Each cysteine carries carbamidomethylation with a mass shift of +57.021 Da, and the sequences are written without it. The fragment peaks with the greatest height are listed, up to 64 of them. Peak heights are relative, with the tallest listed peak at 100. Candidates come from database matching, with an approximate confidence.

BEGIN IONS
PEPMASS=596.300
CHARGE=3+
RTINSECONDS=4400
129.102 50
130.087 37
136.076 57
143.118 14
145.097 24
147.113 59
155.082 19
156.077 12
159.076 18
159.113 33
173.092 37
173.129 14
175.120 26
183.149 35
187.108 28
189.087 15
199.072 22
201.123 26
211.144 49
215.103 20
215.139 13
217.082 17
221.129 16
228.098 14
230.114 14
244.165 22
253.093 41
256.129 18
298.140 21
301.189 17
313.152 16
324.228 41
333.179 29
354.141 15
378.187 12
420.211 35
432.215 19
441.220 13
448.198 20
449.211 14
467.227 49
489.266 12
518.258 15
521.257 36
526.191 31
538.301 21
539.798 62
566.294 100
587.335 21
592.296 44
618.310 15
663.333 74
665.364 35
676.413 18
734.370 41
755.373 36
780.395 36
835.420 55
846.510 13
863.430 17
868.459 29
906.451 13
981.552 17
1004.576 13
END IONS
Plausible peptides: {"HDTLVVDTATAAATSGEK": "confident"}
Mods: none; Elemental formula: C74H123N21O30; Calculated monoisotopic mass: 1785.8745 Da; Cleavages seen: 15 of 17; From protein: Ubiquitin-like protein 1-ribosomal protein eS31 fusion protein (rps-27A, P37165); Peptide ends: one end was not made by the enzyme; Residues the ladder does not order: H1-D2, G16-E17
Annotated peaks:
m/z 129.102: y1-H2O
m/z 130.087: y1-NH3
m/z 145.097: internal-TA-CO
m/z 147.113: y1
m/z 155.082: internal-TA-H2O
m/z 173.092: internal-TA
m/z 187.108: internal-VD-CO
m/z 189.087: internal-TS
m/z 199.072: internal-DT-H2O
m/z 215.103: internal-VD
m/z 215.139: internal-TL
m/z 217.082: internal-DT
m/z 253.093: b2
m/z 333.179: y3
m/z 354.141: b3
m/z 420.211: y4
m/z 432.215: b8-H2O^2+
m/z 441.220: b8^2+
m/z 449.211: b4-H2O
m/z 467.227: b4
m/z 518.258: b10-H2O^2+
m/z 521.257: y5
m/z 538.301: a5
m/z 566.294: b5
m/z 592.296: y6
m/z 663.333: y7
m/z 665.364: b6
m/z 734.370: y8
m/z 780.395: b7
m/z 835.420: y9
m/z 863.430: b8-H2O
m/z 906.451: y10

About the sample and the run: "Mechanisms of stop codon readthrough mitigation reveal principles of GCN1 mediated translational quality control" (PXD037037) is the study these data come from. The study covers Caenorhabditis elegans and Homo sapiens. Protease used: trypsin. Instrument and fragmentation method: Q Exactive HF, HCD.